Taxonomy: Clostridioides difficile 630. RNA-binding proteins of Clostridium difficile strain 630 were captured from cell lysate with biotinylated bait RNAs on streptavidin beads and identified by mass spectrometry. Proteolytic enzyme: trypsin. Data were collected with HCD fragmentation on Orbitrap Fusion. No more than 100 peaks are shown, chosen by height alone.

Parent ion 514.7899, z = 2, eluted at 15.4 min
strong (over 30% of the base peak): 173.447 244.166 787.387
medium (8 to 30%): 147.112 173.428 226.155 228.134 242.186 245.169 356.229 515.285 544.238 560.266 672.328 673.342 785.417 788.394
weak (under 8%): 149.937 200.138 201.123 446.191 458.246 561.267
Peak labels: 147.112 -> y1, 200.138 -> int(NI-CO), 201.123 -> int(IS), 226.155 -> b4-H2O^2+, 228.134 -> int(NI), 242.186 -> b2, 244.166 -> y2, 245.169 -> y2 M+1, 356.229 -> b3, 458.246 -> y8^2+, 560.266 -> y5, 561.267 -> y5 M+1, 673.342 -> y6, 785.417 -> b7, 787.387 -> y7, 788.394 -> y7 M+1
Top candidate: IKNISNDPK 0.99
Calculated monoisotopic mass: 1027.5662 Da | Precursor error: -0.9 ppm | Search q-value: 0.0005 | Order not fixed by the main ion series: S5-D7